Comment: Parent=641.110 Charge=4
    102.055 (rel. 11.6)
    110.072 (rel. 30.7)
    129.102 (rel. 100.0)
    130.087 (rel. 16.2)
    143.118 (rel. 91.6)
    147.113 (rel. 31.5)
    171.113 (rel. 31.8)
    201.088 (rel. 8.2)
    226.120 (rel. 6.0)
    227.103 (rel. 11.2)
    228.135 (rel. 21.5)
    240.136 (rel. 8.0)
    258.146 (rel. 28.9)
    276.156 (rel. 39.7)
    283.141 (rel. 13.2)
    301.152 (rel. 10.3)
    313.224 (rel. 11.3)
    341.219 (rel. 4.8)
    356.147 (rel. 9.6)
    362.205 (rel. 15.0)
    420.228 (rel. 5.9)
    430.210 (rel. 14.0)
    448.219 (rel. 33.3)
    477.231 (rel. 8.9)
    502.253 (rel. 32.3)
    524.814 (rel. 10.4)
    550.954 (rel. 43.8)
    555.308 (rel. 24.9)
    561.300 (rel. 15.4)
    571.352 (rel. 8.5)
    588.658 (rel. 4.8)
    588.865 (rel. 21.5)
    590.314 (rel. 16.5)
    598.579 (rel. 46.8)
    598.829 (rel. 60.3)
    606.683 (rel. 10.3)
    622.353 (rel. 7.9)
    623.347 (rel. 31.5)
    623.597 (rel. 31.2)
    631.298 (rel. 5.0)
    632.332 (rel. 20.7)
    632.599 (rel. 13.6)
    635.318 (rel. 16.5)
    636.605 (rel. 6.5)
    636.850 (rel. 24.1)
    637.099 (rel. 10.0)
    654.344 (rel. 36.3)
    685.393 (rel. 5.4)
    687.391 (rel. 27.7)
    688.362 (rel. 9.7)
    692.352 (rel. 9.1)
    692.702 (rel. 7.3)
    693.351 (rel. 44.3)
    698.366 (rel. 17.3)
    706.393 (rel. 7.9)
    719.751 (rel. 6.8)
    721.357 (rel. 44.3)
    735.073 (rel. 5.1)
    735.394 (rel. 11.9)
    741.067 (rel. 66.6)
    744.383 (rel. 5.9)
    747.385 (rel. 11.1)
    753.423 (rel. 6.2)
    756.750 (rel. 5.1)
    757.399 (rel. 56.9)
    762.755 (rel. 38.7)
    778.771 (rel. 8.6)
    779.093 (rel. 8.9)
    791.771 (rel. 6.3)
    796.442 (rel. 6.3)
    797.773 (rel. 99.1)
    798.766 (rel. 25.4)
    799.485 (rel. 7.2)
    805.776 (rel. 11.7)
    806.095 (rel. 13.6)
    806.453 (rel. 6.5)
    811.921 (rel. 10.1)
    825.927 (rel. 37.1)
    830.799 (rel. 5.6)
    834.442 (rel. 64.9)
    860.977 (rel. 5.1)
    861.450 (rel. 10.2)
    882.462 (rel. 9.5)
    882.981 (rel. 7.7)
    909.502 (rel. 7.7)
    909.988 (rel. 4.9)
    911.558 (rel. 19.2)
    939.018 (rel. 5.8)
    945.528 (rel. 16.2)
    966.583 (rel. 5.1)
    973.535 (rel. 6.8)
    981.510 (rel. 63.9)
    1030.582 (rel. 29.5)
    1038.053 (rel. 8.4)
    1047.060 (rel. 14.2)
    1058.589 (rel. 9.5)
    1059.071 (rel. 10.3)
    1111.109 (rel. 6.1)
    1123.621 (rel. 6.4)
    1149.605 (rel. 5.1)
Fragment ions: E immonium (102.06); H immonium (110.07); y1-H2O (129.10); y1-NH3 (130.09); a2 (143.12); y1 (147.11); b2 (171.11); int. EP (227.10); b3 (228.14); y2-H2O (258.15); y2 (276.16); a4 (313.22); b4 (341.22); int. EPE (356.15); y4 (502.25); b10 2+ (524.81); y13 3+ (550.95); y14 3+ (588.66); b11 2+ (588.87); y20 4+ (598.58); y20 4+ 13C (598.83); b16 3+ (606.68); y21 4+ (623.35); y21 4+ 13C (623.60); y5 (631.30); parent-H2O 4+ (636.61); parent-NH3 4+ (636.85); parent-NH3 4+ 13C (637.10); b7 (685.39); b18 3+ (687.39); y11 2+ (693.35); y17 3+ (698.37); b19 3+ (719.75); y18 3+ (741.07); y6 (744.38); y12 2+ (757.40); b20 3+ (762.76); y19 3+ (778.77); y20 3+ (797.77); b21 3+ (805.78); y13 2+ (825.93); y21 3+ (830.80); y14 2+ (882.46); b9 (911.56); y15 2+ (939.02); y16-H2O 2+ (973.54); b18 2+ (1030.58); y17-H2O 2+ (1038.05); y17 2+ (1047.06); y18 2+ (1111.11)
Candidate peptides:
#1 AVGIKESLIHKIERNEIEPEEK: almost certain
Mods: none | Chemical formula: C112H189N31O37 | Share of listed intensity explained: 65% | Bond coverage: 16 of 21 | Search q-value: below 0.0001 | Taxon: Methanococcus maripaludis | Measured neutral mass: 2560.411 Da | Residues whose order the peaks leave open: E6-S7, I12-E16

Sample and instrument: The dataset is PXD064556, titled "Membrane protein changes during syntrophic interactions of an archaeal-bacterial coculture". The study's record names Nitratidesulfovibrio vulgaris str. Hildenborough and Methanococcus maripaludis S2. Sample conditions: treatment: monoculture; material: whole cells; medium: CCMA medium, anaerobic, 37 °C; time: stationary phase. Digestion enzyme: trypsin. Tandem mass spectra were obtained on Orbitrap Exploris 480 by means of HCD fragmentation.